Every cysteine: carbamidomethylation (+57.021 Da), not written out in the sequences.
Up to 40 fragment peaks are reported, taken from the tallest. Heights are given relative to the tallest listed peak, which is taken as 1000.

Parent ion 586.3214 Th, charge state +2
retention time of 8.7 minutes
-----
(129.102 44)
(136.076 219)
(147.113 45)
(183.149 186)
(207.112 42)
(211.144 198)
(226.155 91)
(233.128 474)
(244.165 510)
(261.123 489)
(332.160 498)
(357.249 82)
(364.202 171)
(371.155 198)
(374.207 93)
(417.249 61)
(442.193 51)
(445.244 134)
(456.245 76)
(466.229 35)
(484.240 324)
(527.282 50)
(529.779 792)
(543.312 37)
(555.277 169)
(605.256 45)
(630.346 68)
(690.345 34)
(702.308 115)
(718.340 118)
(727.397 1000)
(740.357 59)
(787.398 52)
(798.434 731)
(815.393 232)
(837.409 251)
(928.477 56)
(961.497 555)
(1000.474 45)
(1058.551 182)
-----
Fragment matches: 727.397 is y7, 529.779 is y10^2, 798.434 is y8, 961.497 is y9, 244.165 is y2, 332.160 is internal PYA, 261.123 is internal PY, 233.128 is internal PY-CO, 484.240 is internal PSGEI, 815.393 is b8, 136.076 is imm. Y, 211.144 is b2, 371.155 is internal PSGE, 183.149 is a2, 1058.551 is y10, 364.202 is y7^2, 445.244 is b4, 374.207 is b3, 226.155 is y2-H2O, 357.249 is y3, 630.346 is y6, 417.249 is a4, 928.477 is b9, 787.398 is a8, 147.113 is y1, 129.102 is y1-H2O, 543.312 is y5
Best hit: IPYAPSGEIPK - 99%
Molecular formula: C55H86N12O16 | Calculated mass: 1170.6285 Da | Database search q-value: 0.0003 | Neutral mass: 1170.628 Da | Order taken from the database: G7-E8

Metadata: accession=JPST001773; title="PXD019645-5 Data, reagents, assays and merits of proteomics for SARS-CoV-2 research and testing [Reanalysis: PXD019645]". Proteolysis: trypsin. The experiment used Orbitrap Fusion Lumos as its mass spectrometer.